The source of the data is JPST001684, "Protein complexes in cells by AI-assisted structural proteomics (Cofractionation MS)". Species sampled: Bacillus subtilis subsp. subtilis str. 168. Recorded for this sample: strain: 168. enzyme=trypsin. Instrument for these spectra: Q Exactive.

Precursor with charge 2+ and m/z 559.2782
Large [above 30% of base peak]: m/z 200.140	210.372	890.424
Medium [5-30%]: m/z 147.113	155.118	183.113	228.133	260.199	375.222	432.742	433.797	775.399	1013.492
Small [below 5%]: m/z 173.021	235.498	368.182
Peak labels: y1 = 147.113, y2 = 260.199, y3 = 375.222, y7 = 775.399, y8 = 890.424, b2 = 228.133, a2 = 200.140
Call: NIDSNQADLK
Certainty: 99%
Chemical formula: C45H76N14O19 | Calculated mass: 1116.5411 Da | Matched intensity: 57% | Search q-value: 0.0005 | Residues whose order the peaks leave open: N1-I2, S4-A7